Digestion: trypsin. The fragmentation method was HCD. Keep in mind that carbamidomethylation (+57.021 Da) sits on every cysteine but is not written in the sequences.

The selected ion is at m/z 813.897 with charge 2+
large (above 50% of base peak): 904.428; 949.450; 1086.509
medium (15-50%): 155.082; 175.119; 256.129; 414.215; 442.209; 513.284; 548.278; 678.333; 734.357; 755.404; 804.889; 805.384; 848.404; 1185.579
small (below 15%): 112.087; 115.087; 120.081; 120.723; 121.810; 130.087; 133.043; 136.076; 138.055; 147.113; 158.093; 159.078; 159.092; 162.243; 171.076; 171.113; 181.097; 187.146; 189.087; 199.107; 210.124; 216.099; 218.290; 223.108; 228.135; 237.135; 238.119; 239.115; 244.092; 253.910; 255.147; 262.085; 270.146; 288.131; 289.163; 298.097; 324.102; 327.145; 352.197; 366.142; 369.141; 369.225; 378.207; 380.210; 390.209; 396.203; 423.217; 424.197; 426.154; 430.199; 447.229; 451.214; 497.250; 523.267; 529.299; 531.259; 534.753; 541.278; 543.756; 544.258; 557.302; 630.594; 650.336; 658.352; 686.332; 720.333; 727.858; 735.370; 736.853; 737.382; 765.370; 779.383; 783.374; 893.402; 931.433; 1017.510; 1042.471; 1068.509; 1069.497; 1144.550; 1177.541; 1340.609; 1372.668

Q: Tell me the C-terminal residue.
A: That is arginine (R).

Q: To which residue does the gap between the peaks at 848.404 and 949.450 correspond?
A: The spacing comes out at 101.046. That corresponds to threonine (T), residue mass 101.048.

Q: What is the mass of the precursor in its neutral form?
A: 1625.779 Da, obtained as 2 × (m/z − 1.00728).

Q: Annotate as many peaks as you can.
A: y1 +R 175.119 | y3 +GG 289.163 | y4 +T 390.209 | y5 +G 447.229 | y6 +T 548.278 | y7 +W 734.357 | y8 +N 848.404 | y9 +T 949.450 | y10 +H 1086.509 | y10^2 543.756 | y11 +V 1185.579 | y12^2 +W 686.332 | y13^2 +T 736.853 | y14^2 +G 765.370 | b2 +PG 155.082 | b3 +T 256.129 | b4 +W 442.209 | b5 +V 541.278 | b6 +H 678.333 | b7 +T 779.383 | y1-NH3 158.093 | y5-NH3 430.199 | y6-NH3 531.259 | y9-H2O 931.433 | y10-H2O 1068.509 | y10-H2O^2 534.753 | y13-H2O^2 727.858 | b3-H2O 238.119 | b4-H2O 424.197 | b5-H2O 523.267 | a3 228.135 | a4 414.215 | a5 513.284 | precursor-H2O^2 804.889 | precursor-NH3^2 805.384 | int(GT) 159.078 | int(TN) 216.099 | int(VH) 237.135 | int(HT) 239.115 | int(WVH) 423.217 | Imm-R-NH3 112.087 | Imm-W 159.092 | y10^2 13C 544.258

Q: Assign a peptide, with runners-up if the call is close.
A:
- PGTWVHTNWTGTGGR, probability 0.99

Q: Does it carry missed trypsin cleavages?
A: Zero.

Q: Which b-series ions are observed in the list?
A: b2, b3, b4, b5, b6 and b7.